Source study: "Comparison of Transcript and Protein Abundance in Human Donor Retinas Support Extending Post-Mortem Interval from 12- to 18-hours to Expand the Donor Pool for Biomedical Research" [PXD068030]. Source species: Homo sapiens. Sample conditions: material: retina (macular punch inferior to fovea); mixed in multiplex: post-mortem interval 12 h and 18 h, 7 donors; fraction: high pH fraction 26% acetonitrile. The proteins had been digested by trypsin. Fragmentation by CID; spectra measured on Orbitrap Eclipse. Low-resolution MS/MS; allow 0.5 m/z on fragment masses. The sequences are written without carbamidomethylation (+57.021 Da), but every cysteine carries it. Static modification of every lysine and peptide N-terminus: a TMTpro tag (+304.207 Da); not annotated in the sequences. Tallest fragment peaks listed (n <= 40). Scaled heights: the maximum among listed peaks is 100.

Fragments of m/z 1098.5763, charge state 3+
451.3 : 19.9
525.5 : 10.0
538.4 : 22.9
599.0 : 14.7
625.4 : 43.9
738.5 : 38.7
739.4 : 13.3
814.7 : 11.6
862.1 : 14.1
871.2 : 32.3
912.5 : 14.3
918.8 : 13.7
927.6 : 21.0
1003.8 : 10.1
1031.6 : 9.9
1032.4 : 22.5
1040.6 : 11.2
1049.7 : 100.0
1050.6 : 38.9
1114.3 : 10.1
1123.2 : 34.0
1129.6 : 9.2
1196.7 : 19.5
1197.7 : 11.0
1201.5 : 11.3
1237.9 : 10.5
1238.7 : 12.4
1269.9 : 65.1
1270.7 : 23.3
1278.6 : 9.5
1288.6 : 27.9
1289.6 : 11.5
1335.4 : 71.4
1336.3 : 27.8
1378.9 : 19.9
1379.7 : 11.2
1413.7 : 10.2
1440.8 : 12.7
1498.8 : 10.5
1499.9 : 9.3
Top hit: ETETFSDSSPIEIIDEFPTLISSK
Reliability: 99%
Elemental formula: C135[13C]14H235N27[15N]4O51; Matched intensity: 83%; Bonds covered: 13 of 23; Protein's organism: Homo sapiens; Order not fixed by the main ion series: E1-F5, S6-S8, P10-I11, D15-E16, P18-L20
Peak identities: 1049.7 is y7 | 1335.4 is b21++ | 1269.9 is b20-H2O++ | 625.4 is y3 | 1050.6 is y7 isotope | 738.5 is y4 | 1123.2 is b17++ | 871.2 is b13++ | 1288.6 is b9 | 538.4 is y2 | 927.6 is b14++ | 451.3 is y1 | 1378.9 is b22++ | 1196.7 is y8 | 599.0 is y8++ | 912.5 is b5 | 862.1 is b13-H2O++ | 739.4 is y4 isotope | 1440.8 is y10 | 814.7 is b12++ | 1289.6 is b9 isotope | 1201.5 is b8 | 1040.6 is b16-H2O++ | 1197.7 is y8 isotope | 1498.8 is b11 | 1003.8 is y15++ | 525.5 is y7++ | 1031.6 is y7-H2O | 1278.6 is b20++ | 1499.9 is b11 isotope